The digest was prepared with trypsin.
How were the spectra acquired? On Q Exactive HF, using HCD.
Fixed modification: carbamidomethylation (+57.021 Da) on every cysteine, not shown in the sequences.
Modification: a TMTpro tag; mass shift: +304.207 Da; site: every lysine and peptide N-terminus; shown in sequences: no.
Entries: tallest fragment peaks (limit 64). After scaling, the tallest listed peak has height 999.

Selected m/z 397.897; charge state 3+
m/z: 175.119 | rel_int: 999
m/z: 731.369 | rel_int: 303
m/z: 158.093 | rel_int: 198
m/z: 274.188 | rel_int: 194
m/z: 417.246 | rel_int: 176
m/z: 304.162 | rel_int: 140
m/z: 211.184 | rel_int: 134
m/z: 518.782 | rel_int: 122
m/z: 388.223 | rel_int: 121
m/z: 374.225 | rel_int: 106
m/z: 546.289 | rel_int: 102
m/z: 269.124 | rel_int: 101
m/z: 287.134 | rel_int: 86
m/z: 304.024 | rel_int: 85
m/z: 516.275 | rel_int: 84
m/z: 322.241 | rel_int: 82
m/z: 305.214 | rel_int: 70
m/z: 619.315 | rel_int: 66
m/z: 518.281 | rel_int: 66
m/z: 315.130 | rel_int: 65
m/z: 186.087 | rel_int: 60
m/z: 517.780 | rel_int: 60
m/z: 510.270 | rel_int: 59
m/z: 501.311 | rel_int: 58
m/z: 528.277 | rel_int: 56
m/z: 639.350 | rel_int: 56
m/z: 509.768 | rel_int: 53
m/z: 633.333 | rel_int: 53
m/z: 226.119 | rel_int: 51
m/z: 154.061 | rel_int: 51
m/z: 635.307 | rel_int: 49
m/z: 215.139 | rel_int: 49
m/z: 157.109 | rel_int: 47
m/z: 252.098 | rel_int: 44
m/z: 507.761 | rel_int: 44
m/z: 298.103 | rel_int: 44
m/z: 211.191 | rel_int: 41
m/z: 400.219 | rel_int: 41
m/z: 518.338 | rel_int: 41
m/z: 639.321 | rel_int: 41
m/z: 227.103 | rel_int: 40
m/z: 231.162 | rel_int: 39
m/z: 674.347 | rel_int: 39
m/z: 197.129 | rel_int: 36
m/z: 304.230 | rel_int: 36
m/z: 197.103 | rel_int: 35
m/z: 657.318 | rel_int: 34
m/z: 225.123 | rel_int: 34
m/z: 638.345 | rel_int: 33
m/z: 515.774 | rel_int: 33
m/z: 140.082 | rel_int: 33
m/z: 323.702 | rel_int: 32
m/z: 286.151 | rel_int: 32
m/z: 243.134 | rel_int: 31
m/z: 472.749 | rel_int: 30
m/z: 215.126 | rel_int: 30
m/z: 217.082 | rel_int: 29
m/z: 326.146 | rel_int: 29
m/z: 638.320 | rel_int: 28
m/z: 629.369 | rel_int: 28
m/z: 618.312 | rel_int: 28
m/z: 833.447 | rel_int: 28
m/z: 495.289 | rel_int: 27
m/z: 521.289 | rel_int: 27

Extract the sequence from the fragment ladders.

Taking the precursor at m/z 397.897 with its charge of 3+, we get a neutral mass of 1190.669 Da.

Beginning at water plus a proton (19.018), read the y ions from the C-terminus:
y1 175.119: +156.101 = R
y2 304.162: +129.043 = E
y3 417.246: +113.084 = L/I
y4 546.289: +129.043 = E
y5 674.347: +128.058 = Q
y6 731.369: +57.022 = G
What remains between the final y ion and the whole peptide (MH+)? 460.31 = R with the terminal +304.21

Spectrum assigned to RGQELER (calc. 1190.669 Da). Note that the steps do not separate L from I.

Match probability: 0.99
Assigned peaks: 157.109 = y1-H2O | 158.093 = y1-NH3 | 175.119 = y1 | 186.087 = internal GQ | 215.139 = internal EL-CO | 225.123 = internal EL-H2O | 231.162 = b1++ | 243.134 = internal EL | 286.151 = y2-H2O | 287.134 = y2-NH3 | 304.162 = y2 | 305.214 = whole tag | 315.130 = internal GQE | 323.702 = b3++ | 388.223 = b4++ | 400.219 = y3-NH3 | 417.246 = y3 | 501.311 = b2-NH3 | 518.338 = b2 | 528.277 = y4-H2O | 546.289 = y4 | 629.369 = b3-NH3 | 657.318 = y5-NH3 | 674.347 = y5 | 731.369 = y6